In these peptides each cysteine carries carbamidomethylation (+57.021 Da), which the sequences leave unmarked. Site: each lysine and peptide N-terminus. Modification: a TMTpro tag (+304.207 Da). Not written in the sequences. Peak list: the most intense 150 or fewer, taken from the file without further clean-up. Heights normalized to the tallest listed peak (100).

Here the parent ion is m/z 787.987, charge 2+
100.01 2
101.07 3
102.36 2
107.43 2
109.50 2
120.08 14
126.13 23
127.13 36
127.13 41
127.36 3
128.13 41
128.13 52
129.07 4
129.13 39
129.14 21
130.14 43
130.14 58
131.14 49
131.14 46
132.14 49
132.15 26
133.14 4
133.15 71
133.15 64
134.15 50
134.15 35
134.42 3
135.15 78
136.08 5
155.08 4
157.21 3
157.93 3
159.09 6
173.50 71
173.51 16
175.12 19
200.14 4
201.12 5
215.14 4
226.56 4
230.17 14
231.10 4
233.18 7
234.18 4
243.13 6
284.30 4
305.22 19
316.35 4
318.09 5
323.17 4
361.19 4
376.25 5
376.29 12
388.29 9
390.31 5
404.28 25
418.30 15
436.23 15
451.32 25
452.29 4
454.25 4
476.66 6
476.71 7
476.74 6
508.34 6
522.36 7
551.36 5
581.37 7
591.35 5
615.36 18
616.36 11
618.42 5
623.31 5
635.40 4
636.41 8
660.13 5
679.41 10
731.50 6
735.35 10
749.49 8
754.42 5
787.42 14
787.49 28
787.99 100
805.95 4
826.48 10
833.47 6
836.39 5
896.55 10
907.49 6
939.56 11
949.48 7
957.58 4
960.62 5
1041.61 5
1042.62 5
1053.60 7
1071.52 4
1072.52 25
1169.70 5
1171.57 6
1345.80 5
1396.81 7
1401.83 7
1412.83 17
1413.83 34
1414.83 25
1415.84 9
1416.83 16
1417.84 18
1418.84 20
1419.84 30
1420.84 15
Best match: VFQFLNAK, very likely
Molecular formula: C63[13C]14H121N13[15N]4O17
Backbone bonds with an ion: 7 of 7
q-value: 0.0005
Source protein: Large ribosomal subunit protein eL24 (Rpl24, Q8BP67)
Species: Mus musculus
Measured neutral mass: 1573.959 Da
Residues whose order the peaks leave open: none
Annotation: 787.99: precursor²⁺, 135.15: reporter, 133.15: reporter, 133.15: reporter, 130.14: reporter, 128.13: reporter, 134.15: reporter, 131.14: reporter, 132.14: reporter, 131.14: reporter, 130.14: reporter, 127.13: reporter, 128.13: reporter, 129.13: reporter, 127.13: reporter, 134.15: reporter, 132.15: reporter, 451.32: y1, 404.28: b1, 126.13: reporter, 129.14: reporter, 305.22: tag ion, 120.08: immonium F, 376.29: a1, 939.56: b5, 679.41: b3, 826.48: b4, 896.55: y5, 749.49: y4, 636.41: y3, 1053.60: b6, 522.36: y2, 551.36: b2, 133.14: reporter, 101.07: immonium Q

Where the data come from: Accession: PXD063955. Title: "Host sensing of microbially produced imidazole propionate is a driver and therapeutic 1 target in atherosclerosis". Source organism: Mus musculus. Digestion enzyme: trypsin. Spectra were recorded on Orbitrap Fusion using HCD fragmentation.